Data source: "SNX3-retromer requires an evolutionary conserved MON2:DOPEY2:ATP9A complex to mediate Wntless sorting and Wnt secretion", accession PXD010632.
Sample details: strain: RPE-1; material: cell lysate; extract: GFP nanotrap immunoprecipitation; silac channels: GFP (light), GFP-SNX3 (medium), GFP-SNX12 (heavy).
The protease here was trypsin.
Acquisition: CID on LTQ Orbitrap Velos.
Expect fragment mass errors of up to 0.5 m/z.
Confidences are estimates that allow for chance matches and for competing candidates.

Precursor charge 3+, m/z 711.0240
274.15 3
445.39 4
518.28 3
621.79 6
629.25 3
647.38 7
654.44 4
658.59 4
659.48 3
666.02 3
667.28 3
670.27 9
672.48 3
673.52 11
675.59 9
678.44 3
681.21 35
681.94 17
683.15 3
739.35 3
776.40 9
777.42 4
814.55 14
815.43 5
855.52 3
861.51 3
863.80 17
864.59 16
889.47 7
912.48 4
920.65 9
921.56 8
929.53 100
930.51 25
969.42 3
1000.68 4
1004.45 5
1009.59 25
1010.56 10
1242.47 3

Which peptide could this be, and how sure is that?
#1 LC[+57.0215]MVR[+10.0083]PC[+57.0215]EADLEENIK[+8.0142]K[+8.0142] (0.99)

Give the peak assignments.
y7++ at 445.39 | y4 at 518.28 | b10++ at 621.79 | y5-H2O at 629.25 | y5 at 647.38 | b5 at 670.27 | y16+++ at 673.52 | b11++ at 678.44 | a6 at 739.35 | y6 at 776.40 | y6 iso1 at 777.42 | y13++ at 814.55 | y14++ at 863.80 | y7 at 889.47 | y15-H2O++ or b15++ at 920.65 | y15++ at 929.53 | y8 at 1004.45 | y16++ at 1009.59 | b10 at 1242.47

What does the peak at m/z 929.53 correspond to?
The peak at m/z 929.53 is the ion y15++, which here means the last 15 residues (MVRPCEADLEENIKK), charge 2+.

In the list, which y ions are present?
y4, y5, y6, y7, y8, y13, y14, y15 and y16.

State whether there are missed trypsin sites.
No missed sites.

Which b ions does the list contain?
b5, b10 and b11.